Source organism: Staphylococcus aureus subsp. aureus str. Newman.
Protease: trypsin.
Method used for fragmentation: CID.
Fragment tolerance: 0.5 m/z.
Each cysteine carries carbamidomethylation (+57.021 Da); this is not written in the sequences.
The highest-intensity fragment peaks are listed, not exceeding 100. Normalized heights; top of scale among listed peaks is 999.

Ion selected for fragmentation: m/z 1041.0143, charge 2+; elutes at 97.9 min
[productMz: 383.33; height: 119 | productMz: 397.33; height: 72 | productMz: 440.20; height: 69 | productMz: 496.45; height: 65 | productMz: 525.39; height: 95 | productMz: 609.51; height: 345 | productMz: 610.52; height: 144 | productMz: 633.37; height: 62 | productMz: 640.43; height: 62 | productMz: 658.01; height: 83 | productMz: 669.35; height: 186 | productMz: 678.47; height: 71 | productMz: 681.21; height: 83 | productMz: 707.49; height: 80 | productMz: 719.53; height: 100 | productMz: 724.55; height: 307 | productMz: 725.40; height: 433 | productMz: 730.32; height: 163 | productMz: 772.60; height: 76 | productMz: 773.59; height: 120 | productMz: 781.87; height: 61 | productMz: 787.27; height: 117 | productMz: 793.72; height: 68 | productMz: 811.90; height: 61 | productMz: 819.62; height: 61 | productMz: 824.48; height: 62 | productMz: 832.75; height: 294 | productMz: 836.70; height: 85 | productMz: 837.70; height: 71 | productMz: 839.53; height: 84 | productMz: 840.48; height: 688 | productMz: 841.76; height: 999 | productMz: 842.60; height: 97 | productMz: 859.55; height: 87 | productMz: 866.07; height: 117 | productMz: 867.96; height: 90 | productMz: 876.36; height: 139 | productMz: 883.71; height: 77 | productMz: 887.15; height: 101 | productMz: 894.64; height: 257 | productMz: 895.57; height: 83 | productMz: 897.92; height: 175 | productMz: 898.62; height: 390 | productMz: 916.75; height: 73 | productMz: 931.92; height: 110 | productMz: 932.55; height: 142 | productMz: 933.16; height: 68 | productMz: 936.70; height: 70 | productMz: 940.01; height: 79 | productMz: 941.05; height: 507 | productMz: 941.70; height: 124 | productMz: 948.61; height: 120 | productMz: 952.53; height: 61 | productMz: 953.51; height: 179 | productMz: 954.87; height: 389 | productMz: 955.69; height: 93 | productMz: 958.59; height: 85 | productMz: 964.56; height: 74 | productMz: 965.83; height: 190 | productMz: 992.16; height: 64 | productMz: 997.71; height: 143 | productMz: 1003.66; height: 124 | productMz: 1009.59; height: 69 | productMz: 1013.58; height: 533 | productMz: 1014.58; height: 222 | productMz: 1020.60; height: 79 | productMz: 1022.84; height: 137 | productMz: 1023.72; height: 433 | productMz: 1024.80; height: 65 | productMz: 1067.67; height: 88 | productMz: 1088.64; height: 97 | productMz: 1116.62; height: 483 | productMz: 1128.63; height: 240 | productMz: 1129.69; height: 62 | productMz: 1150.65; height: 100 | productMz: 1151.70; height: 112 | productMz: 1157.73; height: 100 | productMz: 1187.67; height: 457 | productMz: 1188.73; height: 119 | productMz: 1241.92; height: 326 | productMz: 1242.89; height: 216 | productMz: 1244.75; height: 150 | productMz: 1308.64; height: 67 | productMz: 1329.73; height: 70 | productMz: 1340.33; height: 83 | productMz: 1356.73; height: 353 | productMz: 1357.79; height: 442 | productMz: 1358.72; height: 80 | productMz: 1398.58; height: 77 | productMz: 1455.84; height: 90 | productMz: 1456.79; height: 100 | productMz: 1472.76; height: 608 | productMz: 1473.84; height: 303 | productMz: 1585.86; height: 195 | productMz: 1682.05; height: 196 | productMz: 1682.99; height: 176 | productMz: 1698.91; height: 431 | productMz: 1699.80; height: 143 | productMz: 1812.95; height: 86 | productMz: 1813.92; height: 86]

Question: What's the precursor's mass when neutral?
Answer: Subtract 1.00728 from the m/z and multiply the result by 2: 2080.014 Da.

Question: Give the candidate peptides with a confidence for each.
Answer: AEER(+10.01)NDDLYAGIDLINNK(+8.01) [almost certain]

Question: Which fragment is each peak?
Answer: 383.33 y3; 609.51 y5; 724.55 y6; 725.40 b6; 819.62 y7-H2O; 840.48 b7; 894.64 y8; 895.57 y8 isotope; 941.05 y16(2+); 948.61 y9-NH3; 953.51 b8; 1088.64 a9; 1116.62 b9; 1128.63 y10; 1129.69 y10 isotope; 1187.67 b10; 1188.73 b10 isotope; 1241.92 y11; 1242.89 y11 isotope; 1244.75 b11; 1329.73 a12; 1356.73 y12; 1357.79 b12; 1358.72 b12 isotope; 1455.84 b13-NH3; 1456.79 b13-NH3 isotope; 1472.76 b13; 1473.84 b13 isotope; 1585.86 b14 or y14; 1698.91 b15; 1699.80 b15 isotope; 1812.95 b16; 1813.92 b16 isotope

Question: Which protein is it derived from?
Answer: Ribosome hibernation promotion factor (hpf, Q99VM3), residues 67 to 84.